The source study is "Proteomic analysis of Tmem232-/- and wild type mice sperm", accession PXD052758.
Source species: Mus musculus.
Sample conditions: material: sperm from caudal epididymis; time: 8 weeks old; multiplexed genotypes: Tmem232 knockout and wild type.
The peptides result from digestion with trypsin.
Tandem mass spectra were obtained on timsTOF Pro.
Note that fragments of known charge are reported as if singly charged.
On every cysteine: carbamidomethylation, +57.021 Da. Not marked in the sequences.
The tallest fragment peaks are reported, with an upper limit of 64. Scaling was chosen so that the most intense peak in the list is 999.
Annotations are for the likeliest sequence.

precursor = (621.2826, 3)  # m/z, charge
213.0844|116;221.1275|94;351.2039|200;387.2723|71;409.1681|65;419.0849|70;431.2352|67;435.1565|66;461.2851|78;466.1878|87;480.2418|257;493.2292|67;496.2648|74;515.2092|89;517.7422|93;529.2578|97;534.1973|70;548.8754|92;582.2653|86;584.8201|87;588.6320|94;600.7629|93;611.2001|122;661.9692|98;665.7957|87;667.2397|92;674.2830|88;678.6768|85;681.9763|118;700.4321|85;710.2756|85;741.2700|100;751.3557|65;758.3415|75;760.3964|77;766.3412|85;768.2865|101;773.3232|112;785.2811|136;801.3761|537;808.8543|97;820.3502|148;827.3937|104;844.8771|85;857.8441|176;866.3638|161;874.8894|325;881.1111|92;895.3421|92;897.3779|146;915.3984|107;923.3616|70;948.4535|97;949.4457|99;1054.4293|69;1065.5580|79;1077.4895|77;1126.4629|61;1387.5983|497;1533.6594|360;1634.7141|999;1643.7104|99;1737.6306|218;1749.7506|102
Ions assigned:
  351.2039 y3
  480.2418 y4
  801.3761 y7
  948.4535 y8
  1077.4895 y9
  1533.6594 y13
  1634.7141 y14
  874.8894 y15²⁺
  758.3415 y13-H2O²⁺
  808.8543 y14-H2O²⁺
  866.3638 y15-NH3²⁺
  897.3779 b8-NH3
Ranked matches:
  LNTFGHDEFSSFEFGK - 99%
Formula: C86H116N20O27 | Theoretical neutral mass: 1860.8319 Da | Backbone bonds with an ion: 8 of 15 | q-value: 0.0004 | Protein match: Collagen alpha-5(VI) chain (Col6a5, A6H584) | Location: 1372-1387 | Measured neutral mass: 1860.826 Da | Termini: one end was not made by the enzyme